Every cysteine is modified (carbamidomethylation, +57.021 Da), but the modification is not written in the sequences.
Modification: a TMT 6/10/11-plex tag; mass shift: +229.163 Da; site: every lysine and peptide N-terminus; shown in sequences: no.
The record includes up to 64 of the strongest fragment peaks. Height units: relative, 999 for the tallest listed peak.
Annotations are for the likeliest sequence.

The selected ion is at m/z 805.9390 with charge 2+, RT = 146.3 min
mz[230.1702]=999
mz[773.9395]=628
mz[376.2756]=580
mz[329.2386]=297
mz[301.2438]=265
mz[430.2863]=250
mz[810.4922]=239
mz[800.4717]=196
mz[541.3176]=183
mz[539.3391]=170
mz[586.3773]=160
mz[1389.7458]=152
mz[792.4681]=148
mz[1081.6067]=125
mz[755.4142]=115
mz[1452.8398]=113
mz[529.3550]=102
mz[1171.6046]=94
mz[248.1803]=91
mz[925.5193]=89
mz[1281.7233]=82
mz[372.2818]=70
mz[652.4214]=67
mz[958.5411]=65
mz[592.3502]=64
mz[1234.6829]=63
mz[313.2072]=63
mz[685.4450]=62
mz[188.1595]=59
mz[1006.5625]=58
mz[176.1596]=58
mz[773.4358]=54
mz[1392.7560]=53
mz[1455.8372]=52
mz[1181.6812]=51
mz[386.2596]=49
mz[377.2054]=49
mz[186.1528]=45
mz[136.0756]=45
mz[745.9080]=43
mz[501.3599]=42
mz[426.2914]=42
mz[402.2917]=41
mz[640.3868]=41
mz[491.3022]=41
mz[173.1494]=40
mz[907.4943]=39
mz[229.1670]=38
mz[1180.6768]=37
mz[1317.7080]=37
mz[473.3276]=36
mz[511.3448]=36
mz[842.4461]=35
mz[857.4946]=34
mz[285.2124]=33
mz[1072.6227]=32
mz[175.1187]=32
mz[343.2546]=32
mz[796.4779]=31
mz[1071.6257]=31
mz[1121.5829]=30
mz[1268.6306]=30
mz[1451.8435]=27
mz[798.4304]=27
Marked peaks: 230.1702 -> cleaved tag; 773.9395 -> parent-64^2+; 376.2756 -> y1; 541.3176 -> b3-64; 792.4681 -> y5; 755.4142 -> b5-64; 1171.6046 -> b9-64; 592.3502 -> y3; 1234.6829 -> y9; 1006.5625 -> y7; 377.2054 -> b1; 426.2914 -> b2-64; 640.3868 -> b4-64; 491.3022 -> y2; 907.4943 -> y6; 842.4461 -> b6-64; 1121.5829 -> y8
Sequence: M(ox)IDVDSLTDK [very strong, 99%]
Formula: C63[13C]8H121N13[15N]2O24S | Calculated monoisotopic mass: 1609.8639 Da | Cleavages seen: 8 of 9 | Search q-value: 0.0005 | Protein match: Xaa-Pro aminopeptidase 1 (XPNPEP1, Q9NQW7) | Taxon: Homo sapiens | Precursor neutral mass: 1609.863 Da

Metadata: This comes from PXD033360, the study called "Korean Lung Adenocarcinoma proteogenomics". This sample is of Homo sapiens origin. Recorded for this sample: material: lung tissue; clinical group: never-smoker lung adenocarcinoma without EGFR or ALK alteration; extract: tryptic peptides, high-pH reversed-phase fraction, global proteome; fraction: 10. The protein sample was treated with trypsin for digestion. Run on Q Exactive, fragmented with HCD.